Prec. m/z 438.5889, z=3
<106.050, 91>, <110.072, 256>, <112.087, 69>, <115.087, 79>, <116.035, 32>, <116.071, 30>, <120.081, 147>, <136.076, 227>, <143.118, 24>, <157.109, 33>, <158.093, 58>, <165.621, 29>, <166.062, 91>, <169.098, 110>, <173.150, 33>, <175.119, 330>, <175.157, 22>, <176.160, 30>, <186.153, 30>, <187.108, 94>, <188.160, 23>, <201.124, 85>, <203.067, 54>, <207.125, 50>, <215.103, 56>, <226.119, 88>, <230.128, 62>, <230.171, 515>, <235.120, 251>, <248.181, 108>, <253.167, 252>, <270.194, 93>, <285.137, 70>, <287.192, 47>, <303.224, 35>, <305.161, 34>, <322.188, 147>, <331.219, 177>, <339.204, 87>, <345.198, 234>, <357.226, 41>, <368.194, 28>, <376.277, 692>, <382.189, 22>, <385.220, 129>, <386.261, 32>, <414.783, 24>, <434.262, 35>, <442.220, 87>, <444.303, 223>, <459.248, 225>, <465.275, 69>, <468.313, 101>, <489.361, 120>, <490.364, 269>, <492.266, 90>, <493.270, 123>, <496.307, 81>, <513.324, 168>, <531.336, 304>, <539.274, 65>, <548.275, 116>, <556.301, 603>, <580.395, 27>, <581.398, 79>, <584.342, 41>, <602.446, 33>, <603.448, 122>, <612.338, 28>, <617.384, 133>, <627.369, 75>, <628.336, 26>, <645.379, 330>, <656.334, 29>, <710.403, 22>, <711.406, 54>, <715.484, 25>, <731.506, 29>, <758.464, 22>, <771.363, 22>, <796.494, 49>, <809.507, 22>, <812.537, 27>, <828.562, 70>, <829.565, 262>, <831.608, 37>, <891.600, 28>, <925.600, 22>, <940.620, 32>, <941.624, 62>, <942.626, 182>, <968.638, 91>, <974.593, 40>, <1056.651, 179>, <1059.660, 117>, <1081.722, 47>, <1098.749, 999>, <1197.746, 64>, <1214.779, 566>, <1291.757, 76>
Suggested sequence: (tmt)-TLSNLPHFR, 0.99
PTMs: a TMT 6/10/11-plex tag on the N-terminus | Formula: C57[13C]4H97N16[15N]O15 | Precursor error: -0.4 ppm | Explained intensity: 34% | Cleavages seen: 8 of 8 | Protein match: 2-oxoadipate dehydrogenase complex component E1 (DHTKD1, Q96HY7) | Organism: Homo sapiens | Precursor neutral mass: 1312.745 Da | Order not fixed by the main ion series: none
Interpreted peaks: 110.072 is immonium H | 112.087 is immonium R-NH3 | 120.081 is immonium F | 157.109 is y(1)-H2O | 158.093 is y(1)-NH3 | 175.119 is y(1) | 230.128 is y(3)(2+) | 230.171 is tag ion | 303.224 is a(1) | 305.161 is y(2)-NH3 | 322.188 is y(2) | 331.219 is b(1) | 382.189 is internal PHF | 442.220 is y(3)-NH3 | 444.303 is b(2) | 459.248 is y(3) | 513.324 is b(3)-H2O | 531.336 is b(3) | 539.274 is y(4)-NH3 | 556.301 is y(4) | 617.384 is a(4) | 627.369 is b(4)-H2O | 645.379 is b(4) | 758.464 is b(5)

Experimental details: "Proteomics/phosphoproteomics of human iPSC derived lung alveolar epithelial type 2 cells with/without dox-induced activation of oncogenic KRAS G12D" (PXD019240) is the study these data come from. The sample derives from Homo sapiens. Sample details: strain: iPSC line with NKX2-1 GFP and SFTPC tdTomato reporters; material: iPSC-derived alveolar epithelial type 2 cells; genotype: doxycycline-inducible KRAS G12D in AAVS1; extract: whole proteome; tmt mix: doxycycline vs vehicle. Digestion enzyme: trypsin. Data were collected on Q Exactive HF-X. Where isotope peaks gave a fragment's charge, it was converted to its singly charged m/z.